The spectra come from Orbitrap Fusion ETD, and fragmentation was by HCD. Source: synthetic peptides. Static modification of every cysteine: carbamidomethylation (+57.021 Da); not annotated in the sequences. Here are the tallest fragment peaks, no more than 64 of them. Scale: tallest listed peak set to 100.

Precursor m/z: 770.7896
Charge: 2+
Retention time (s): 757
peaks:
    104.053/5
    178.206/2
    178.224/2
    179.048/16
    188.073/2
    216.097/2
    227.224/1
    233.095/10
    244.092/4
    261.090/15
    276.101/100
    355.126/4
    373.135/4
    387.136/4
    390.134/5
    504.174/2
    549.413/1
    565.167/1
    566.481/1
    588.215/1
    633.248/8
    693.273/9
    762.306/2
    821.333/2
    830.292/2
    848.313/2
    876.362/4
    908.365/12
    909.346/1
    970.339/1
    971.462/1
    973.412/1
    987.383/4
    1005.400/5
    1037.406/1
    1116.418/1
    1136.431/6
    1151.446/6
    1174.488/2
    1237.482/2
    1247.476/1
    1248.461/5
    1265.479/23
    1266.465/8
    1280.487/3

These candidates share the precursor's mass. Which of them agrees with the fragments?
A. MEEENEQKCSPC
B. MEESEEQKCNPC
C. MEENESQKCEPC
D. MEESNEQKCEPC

C
For the b and y ions, the match counts are 9 for A, 8 for B, 16 for C and 13 for D.

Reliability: very strong, 99%
Interpreted peaks:
imm M: 104.053
y1: 179.048
internal SQ: 216.097
a2: 233.095
internal EN: 244.092
b2: 261.090
y2: 276.101
internal EEN-H2O: 355.126
internal EEN: 373.135
y3-H2O: 387.136
b3: 390.134
b4: 504.174
y4: 565.167
b10++: 633.248
y5: 693.273
y6: 821.333
b7-H2O: 830.292
b7: 848.313
y7: 908.365
y8: 1037.406
b9: 1136.431
y9: 1151.446
a10: 1237.482
b10-H2O: 1247.476
b10-NH3: 1248.461
b10: 1265.479
b10 M+1: 1266.465
y10: 1280.487